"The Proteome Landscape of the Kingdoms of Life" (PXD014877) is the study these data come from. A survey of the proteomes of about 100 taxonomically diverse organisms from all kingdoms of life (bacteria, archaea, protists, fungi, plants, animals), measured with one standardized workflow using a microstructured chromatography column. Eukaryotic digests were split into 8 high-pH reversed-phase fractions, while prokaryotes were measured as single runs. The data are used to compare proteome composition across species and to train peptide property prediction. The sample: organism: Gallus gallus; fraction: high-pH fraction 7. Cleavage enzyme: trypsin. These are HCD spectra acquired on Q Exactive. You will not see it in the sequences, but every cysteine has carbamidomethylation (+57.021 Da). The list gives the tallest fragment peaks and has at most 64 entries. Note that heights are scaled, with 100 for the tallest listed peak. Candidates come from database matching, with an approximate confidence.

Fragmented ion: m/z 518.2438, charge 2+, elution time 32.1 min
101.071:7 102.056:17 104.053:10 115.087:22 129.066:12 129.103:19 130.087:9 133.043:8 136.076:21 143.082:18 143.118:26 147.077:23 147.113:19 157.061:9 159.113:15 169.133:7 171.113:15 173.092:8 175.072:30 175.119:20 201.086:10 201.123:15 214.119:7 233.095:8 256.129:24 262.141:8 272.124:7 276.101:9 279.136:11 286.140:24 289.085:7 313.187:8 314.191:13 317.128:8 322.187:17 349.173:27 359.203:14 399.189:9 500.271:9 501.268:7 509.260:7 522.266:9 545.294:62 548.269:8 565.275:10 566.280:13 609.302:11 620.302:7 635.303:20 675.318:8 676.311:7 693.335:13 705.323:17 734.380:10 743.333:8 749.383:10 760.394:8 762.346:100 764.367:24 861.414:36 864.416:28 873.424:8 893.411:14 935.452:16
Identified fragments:
ion	m/z
y7	762.346
y5	545.294
y8	861.414
b2	175.072
y3	349.173
b3-H2O	256.129
a2	147.077
y1	147.113
y1-H2O	129.103
y6	705.323
y1-NH3	130.087
b2-H2O	157.061
internal PVSD	399.189
internal VGC	317.128
imm. C(cam)	133.043
y2	262.141
Top hit: SSVGCPVSDK
Estimated confidence: secure, 99%
PTMs: only the fixed ones
Chemical formula: C41H70N12O17S
Calculated mass: 1034.4703 Da
Mass error: +2.7 ppm
Matched intensity: 40%
Bond coverage: 7 of 9
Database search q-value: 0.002
Protein: MAX gene-associated protein (MGA, A0A8V0ZDP0)
Residues: 564-573
Order taken from the database: P6-V7